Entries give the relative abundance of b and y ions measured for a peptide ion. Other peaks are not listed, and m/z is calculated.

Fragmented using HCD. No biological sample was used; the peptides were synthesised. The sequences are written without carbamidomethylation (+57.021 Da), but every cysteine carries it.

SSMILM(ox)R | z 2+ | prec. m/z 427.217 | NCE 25
[175.07,36] [b(2)+]
[175.12,8] [y(1)+]
[274.66,2] [y(4)++]
[306.11,22] [b(3)+]
[322.15,14] [y(2)+]
[340.19,23] [y(5)++]
[383.70,4] [y(6)++]
[435.24,100] [y(3)+]
[548.32,95] [y(4)+]
[679.36,77] [y(5)+]
[766.40,7] [y(6)+]

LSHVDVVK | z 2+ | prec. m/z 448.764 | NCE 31
[147.11,71] [y(1)+]
[201.12,11] [b(2)+]
[246.18,19] [y(2)+]
[276.64,2] [b(5)++]
[338.18,25] [b(3)+]
[345.25,18] [y(3)+]
[348.71,100] [y(6)++]
[392.22,77] [y(7)++]
[437.25,9] [b(4)+]
[460.28,23] [y(4)+]
[552.28,40] [b(5)+]
[559.34,48] [y(5)+]
[651.35,39] [b(6)+]
[696.40,29] [y(6)+]
[750.41,3] [b(7)+]
[783.44,26] [y(7)+]

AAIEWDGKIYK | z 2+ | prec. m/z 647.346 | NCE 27
[143.08,12] [b(2)+]
[147.11,15] [y(1)+]
[256.17,31] [b(3)+]
[310.18,18] [y(2)+]
[385.21,19] [b(4)+]
[423.26,8] [y(3)+]
[455.25,7] [y(7)++]
[519.77,18] [y(8)++]
[571.29,4] [b(5)+]
[576.31,63] [y(9)++]
[608.38,21] [y(5)+]
[611.83,21] [y(10)++]
[686.31,4] [b(6)+]
[723.40,34] [y(6)+]
[871.43,6] [b(8)+]
[909.48,92] [y(7)+]
[984.51,16] [b(9)+]
[1038.53,100] [y(8)+]
[1147.58,11] [b(10)+]
[1151.61,22] [y(9)+]

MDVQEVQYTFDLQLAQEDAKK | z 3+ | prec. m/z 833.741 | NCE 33
[147.11,11] [y(1)+]
[247.07,100] [b(2)+]
[275.21,11] [y(2)+]
[346.14,29] [b(3)+]
[346.24,14] [y(3)+]
[451.75,2] [y(8)++]
[461.27,12] [y(4)+]
[474.20,9] [b(4)+]
[515.78,3] [y(9)++]
[572.32,5] [y(10)++]
[590.31,15] [y(5)+]
[603.24,18] [b(5)+]
[702.31,9] [b(6)+]
[703.37,9] [y(12)++]
[718.37,21] [y(6)+]
[753.89,8] [y(13)++]
[789.41,48] [y(7)+]
[830.37,6] [b(7)+]
[835.43,11] [y(14)++]
[899.45,9] [y(15)++]
[902.49,34] [y(8)+]
[948.99,7] [y(16)++]
[993.43,5] [b(8)+]
[1013.51,15] [y(17)++]
[1030.55,18] [y(9)+]
[1077.54,4] [y(18)++]
[1143.64,15] [y(10)+]
[1184.59,2] [y(20)++]
[1258.66,20] [y(11)+]
[1405.73,19] [y(12)+]
[1506.78,17] [y(13)+]
[1669.84,8] [y(14)+]

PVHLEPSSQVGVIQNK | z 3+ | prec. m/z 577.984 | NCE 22
[131.08,2] [y(2)++]
[147.11,4] [y(1)+]
[197.13,3] [b(2)+]
[261.16,5] [y(2)+]
[301.19,2] [y(5)++]
[329.70,4] [y(6)++]
[337.19,2] [b(6)++]
[379.23,13] [y(7)++]
[380.70,4] [b(7)++]
[389.21,7] [y(3)+]
[424.22,4] [b(8)++]
[443.26,5] [y(8)++]
[447.27,3] [b(4)+]
[486.78,4] [y(9)++]
[488.25,52] [b(9)++]
[502.30,23] [y(4)+]
[537.78,40] [b(10)++]
[566.29,31] [b(11)++]
[576.31,15] [b(5)+]
[601.37,10] [y(5)+]
[615.83,11] [b(12)++]
[658.39,100] [y(6)+]
[672.37,4] [b(13)++]
[673.37,4] [b(6)+]
[736.40,4] [b(14)++]
[757.46,21] [y(7)+]
[760.40,9] [b(7)+]
[847.43,6] [b(8)+]
[975.49,26] [b(9)+]
[1074.56,2] [b(10)+]
[1131.58,2] [b(11)+]

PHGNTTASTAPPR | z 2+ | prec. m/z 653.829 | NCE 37
[175.12,5] [y(1)+]
[235.12,73] [b(2)+]
[369.22,16] [y(3)+]
[605.30,39] [y(12)++]
[699.38,18] [y(7)+]
[800.43,20] [y(8)+]
[901.47,9] [y(9)+]
[1015.52,21] [y(10)+]
[1072.54,100] [y(11)+]

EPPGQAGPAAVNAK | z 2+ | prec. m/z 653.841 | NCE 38
[147.11,28] [y(1)+]
[218.15,27] [y(2)+]
[227.10,59] [b(2)+]
[332.19,60] [y(3)+]
[335.70,6] [y(7)++]
[364.21,3] [y(8)++]
[381.18,4] [b(4)+]
[431.26,33] [y(4)+]
[502.30,29] [y(5)+]
[509.24,6] [b(5)+]
[540.79,41] [y(12)++]
[573.34,9] [y(6)+]
[580.27,6] [b(6)+]
[589.32,5] [y(13)++]
[637.29,5] [b(7)+]
[670.39,59] [y(7)+]
[727.41,100] [y(8)+]
[798.45,66] [y(9)+]
[805.38,3] [b(9)+]
[876.42,6] [b(10)+]
[926.51,5] [y(10)+]
[983.53,44] [y(11)+]
[1080.58,39] [y(12)+]

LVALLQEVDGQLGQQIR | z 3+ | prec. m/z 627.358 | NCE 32
[175.12,41] [y(1)+]
[213.16,24] [b(2)+]
[284.20,26] [b(3)+]
[288.20,20] [y(2)+]
[357.72,5] [y(6)++]
[397.28,15] [b(4)+]
[416.26,9] [y(3)+]
[510.36,7] [b(5)+]
[544.32,15] [y(4)+]
[601.34,100] [y(5)+]
[638.42,5] [b(6)+]
[714.43,46] [y(6)+]
[767.47,14] [b(7)+]
[834.46,5] [y(15)++]
[842.48,7] [y(7)+]
[899.51,9] [y(8)+]
[1014.53,20] [y(9)+]

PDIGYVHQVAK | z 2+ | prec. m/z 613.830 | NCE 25
[147.11,21] [y(1)+]
[213.09,89] [b(2)+]
[218.15,28] [y(2)+]
[317.22,11] [y(3)+]
[326.17,35] [b(3)+]
[383.19,12] [b(4)+]
[445.28,15] [y(4)+]
[451.25,6] [y(8)++]
[455.72,10] [b(8)++]
[505.26,12] [b(9)++]
[507.79,100] [y(9)++]
[540.78,19] [b(10)++]
[546.26,21] [b(5)+]
[565.30,25] [y(10)++]
[582.34,34] [y(5)+]
[645.32,15] [b(6)+]
[681.40,42] [y(6)+]
[782.38,22] [b(7)+]
[844.47,20] [y(7)+]
[901.49,71] [y(8)+]
[910.44,11] [b(8)+]
[1009.51,19] [b(9)+]
[1014.57,35] [y(9)+]
[1080.55,16] [b(10)+]
[1129.60,16] [y(10)+]

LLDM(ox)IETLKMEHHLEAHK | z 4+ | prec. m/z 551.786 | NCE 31
[147.11,54] [y(1)+]
[227.18,40] [b(2)+]
[284.17,12] [y(2)+]
[342.20,8] [b(3)+]
[355.21,6] [y(3)+]
[367.70,25] [y(6)++]
[436.23,15] [y(7)++]
[484.25,16] [y(4)+]
[489.24,7] [b(4)+]
[491.93,5] [y(12)+++]
[566.27,16] [y(9)++]
[597.34,19] [y(5)+]
[621.65,18] [y(15)+++]
[630.32,25] [y(10)++]
[659.99,100] [y(16)+++]
[686.86,13] [y(11)++]
[697.68,38] [y(17)+++]
[734.39,30] [y(6)+]
[737.39,55] [y(12)++]
[801.91,60] [y(13)++]
[858.45,67] [y(14)++]
[871.45,15] [y(7)+]
[989.48,7] [y(16)++]

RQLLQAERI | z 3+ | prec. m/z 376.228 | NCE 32
[132.10,2] [y(1)+]
[256.17,1] [b(4)++]
[285.17,64] [b(2)+]
[288.20,12] [y(2)+]
[398.25,100] [b(3)+]
[417.25,14] [y(3)+]
[488.28,56] [y(4)+]
[511.34,36] [b(4)+]
[616.34,43] [y(5)+]
[639.39,4] [b(5)+]
[729.43,2] [y(6)+]